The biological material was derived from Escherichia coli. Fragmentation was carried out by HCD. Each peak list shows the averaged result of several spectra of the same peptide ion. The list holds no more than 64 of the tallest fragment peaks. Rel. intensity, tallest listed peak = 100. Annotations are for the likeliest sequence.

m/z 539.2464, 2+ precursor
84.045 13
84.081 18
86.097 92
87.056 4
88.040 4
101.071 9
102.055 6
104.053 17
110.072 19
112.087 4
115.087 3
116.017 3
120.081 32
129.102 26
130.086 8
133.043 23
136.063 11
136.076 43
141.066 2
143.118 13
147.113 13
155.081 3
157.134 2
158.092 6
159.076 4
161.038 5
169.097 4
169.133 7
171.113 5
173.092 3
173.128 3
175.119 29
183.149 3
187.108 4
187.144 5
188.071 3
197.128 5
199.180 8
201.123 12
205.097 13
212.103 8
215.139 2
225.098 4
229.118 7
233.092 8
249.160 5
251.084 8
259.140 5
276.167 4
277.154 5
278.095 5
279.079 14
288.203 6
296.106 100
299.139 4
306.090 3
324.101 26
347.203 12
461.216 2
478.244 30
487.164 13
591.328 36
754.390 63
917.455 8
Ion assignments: y1 175.119, y2 276.167, y3 347.203, y4 478.244, y5 591.328, y6 754.390, y7 917.455, b2 324.101, b3 487.164, y1-NH3 158.092, y2-NH3 259.140, y4-NH3 461.216, b2-H2O 306.090, a1 133.043, a2 296.106, internal AT-H2O 155.081, internal AT 173.092, internal YL-CO 249.160, internal YL 277.154, imm(L/I) 86.097, imm(M) 104.053, imm(R-NH3) 112.087, imm(Y) 136.076
Top hit: C(+57.02)YYLMATR, firm
Modifications: carbamidomethylation on C1
Monoisotopic mass: 1076.4783 Da
Matched intensity: 62%
Backbone bonds with an ion: 7 of 7
Organism: Escherichia coli
Residues the ladder does not order: none